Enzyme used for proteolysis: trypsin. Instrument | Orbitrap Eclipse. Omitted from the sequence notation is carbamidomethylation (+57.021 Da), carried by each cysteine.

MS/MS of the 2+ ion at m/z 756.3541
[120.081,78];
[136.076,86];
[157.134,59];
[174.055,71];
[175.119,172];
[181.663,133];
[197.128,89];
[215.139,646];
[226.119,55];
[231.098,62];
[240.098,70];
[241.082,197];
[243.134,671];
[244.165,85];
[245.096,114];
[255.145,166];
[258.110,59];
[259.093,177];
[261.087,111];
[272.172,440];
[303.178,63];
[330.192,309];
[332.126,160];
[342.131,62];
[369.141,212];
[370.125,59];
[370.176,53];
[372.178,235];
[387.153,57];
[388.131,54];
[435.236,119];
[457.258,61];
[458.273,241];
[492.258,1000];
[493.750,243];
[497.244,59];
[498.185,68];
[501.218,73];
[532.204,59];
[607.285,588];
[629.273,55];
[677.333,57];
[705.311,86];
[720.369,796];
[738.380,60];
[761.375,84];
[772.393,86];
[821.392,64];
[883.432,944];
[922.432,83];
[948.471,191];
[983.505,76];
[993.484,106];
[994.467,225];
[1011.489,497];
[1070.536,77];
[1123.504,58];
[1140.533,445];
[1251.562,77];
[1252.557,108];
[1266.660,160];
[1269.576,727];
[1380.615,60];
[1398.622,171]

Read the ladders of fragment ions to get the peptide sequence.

The 2+ precursor ion, m/z 756.3541, has neutral mass 1510.694 Da.

Series: y; read from: C-terminus; start: water plus a proton (19.018):
y1 175.119: +156.101 = R
y2 272.172: +97.053 = P
y3 435.236: +163.064 = Y
y4 492.258: +57.022 = G
y5 607.285: +115.027 = D
y6 720.369: +113.084 = L/I
y7 883.432: +163.063 = Y
y8 1011.489: +128.057 = Q
y9 1140.533: +129.044 = E
y10 1269.576: +129.043 = E
y11 1398.622: +129.046 = E
Gap from the last y ion to MH+: 113.08 = L/I

Reading the b ions from the N-terminus, with a proton (1.007) as the start:
b2 243.134: +242.127 = possibly E + L/I, or K + N (order not shown)
b3 372.178: +129.044 = E
b4 501.218: +129.040 = E
b5 629.273: +128.055 = Q

The matched peptide is IEEEQYLDGYPR, calculated mass 1510.694 Da. The steps do not tell L from I, so the letters chosen there are not shown by the ladders.

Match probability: 99%
Marked peaks: 175.119 (y1); 272.172 (y2); 435.236 (y3); 492.258 (y4); 607.285 (y5); 720.369 (y6); 883.432 (y7); 1011.489 (y8); 1140.533 (y9); 1269.576 (y10); 1398.622 (y11); 243.134 (b2); 372.178 (b3); 501.218 (b4); 629.273 (b5); 255.145 (y2-NH3); 993.484 (y8-H2O); 994.467 (y8-NH3); 497.244 (y8-H2O 2+); 1123.504 (y9-NH3); 1251.562 (y10-H2O); 1252.557 (y10-NH3); 1380.615 (y11-H2O); 215.139 (a2); 231.098 (internal EE-CO); 240.098 (internal EQ-H2O); 241.082 (internal EE-H2O); 258.110 (internal EQ); 259.093 (internal EE); 369.141 (internal EEQ-H2O); 387.153 (internal EEQ); 136.076 (imm Y)